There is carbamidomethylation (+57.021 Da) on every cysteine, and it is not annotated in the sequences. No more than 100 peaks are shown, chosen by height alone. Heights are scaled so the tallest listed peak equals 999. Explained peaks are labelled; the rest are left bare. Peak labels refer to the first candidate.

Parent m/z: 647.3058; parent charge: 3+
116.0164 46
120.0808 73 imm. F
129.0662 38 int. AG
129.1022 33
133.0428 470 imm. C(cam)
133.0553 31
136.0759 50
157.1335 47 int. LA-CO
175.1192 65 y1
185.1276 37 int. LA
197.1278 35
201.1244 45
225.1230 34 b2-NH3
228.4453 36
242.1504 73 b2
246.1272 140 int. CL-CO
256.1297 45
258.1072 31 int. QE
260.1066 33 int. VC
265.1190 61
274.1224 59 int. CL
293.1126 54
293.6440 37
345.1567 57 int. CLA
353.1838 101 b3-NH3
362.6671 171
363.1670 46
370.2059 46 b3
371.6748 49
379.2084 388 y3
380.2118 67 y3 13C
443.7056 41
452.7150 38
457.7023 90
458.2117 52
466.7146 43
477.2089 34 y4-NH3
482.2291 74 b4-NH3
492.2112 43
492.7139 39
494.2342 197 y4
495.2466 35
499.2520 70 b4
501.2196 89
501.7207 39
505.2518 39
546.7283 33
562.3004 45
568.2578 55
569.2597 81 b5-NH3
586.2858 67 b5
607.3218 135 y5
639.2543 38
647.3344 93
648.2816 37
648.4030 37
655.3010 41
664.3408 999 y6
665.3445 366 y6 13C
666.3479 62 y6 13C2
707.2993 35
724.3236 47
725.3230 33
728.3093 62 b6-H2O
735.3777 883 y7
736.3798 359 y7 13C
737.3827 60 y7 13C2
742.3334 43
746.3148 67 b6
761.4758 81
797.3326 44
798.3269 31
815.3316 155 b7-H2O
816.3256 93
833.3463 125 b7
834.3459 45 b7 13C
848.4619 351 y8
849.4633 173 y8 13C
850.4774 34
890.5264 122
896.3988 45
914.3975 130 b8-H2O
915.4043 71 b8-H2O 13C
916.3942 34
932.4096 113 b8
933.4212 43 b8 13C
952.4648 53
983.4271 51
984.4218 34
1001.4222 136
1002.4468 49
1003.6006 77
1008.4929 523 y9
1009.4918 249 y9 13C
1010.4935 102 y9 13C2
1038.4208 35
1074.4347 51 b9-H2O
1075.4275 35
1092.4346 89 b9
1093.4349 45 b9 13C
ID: QLQESCSVCLAGLDGFR
Estimated confidence: 0.99
Calculated monoisotopic mass: 1938.8928 Da
Backbone bonds with an ion: 14 of 16
Stretches of unproven order: Q1-L2, G15-F16

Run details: Sample organism: Rattus norvegicus. Sample conditions: material: decellularized polycaprolactone fiber reinforced biotube. Digest: trypsin. These are HCD spectra acquired on Orbitrap Fusion.